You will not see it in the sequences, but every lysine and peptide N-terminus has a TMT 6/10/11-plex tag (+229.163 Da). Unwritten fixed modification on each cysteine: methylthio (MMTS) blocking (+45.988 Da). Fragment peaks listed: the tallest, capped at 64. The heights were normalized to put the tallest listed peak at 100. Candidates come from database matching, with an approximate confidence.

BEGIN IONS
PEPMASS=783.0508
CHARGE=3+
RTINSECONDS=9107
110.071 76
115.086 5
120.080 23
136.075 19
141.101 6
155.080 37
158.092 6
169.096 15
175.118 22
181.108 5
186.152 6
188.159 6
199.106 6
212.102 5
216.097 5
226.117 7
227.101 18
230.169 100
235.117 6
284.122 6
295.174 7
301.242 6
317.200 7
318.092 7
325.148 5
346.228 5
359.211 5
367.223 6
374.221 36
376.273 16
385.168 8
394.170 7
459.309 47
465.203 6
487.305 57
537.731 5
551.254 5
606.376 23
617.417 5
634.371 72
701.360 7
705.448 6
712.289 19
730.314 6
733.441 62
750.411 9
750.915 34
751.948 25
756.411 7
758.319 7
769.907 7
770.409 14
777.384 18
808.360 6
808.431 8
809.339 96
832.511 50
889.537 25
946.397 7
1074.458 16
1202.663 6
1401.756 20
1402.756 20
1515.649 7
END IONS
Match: SGLFVVGPESAGAHPGPACYR
Assignment confidence: 0.99
Mods: only the fixed ones; Formula: C101[13C]4H160N27[15N]O29S2; Theoretical neutral mass: 2346.1452 Da; Mass error: -6.2 ppm; Matched intensity: 82%; Cleavages seen: 13 of 20; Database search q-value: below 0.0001; Precursor neutral mass: 2346.131 Da
Identified fragments:
175.118  y1
712.289  y6
809.339  y7
946.397  y8
1074.458  y10
537.731  y10++
1515.649  y15
758.319  y15++
317.200  b1
374.221  b2
487.305  b3
634.371  b4
733.441  b5
832.511  b6
889.537  b7
1202.663  b10
1401.756  b13
769.907  b14++
158.092  y1-NH3
346.228  a2
459.309  a3
606.376  a4
705.448  a5
777.384  p-NH3+++
141.101  int(PA-CO)
155.080  int(GP)
169.096  int(PA)
199.106  int(PE-CO)
216.097  int(SAG)
226.117  int(GPA)
227.101  int(PE)
235.117  int(HP)
284.122  int(GPE)
318.092  int(PAC)
385.168  int(PESA)
110.071  imm. H
120.080  imm. F
136.075  imm. Y
230.169  cleaved tag
1402.756  b13 M+1

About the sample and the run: Organisms in this study: Mus musculus and Rattus norvegicus. Proteins were proteolysed with trypsin. The instrument used was Q Exactive HF.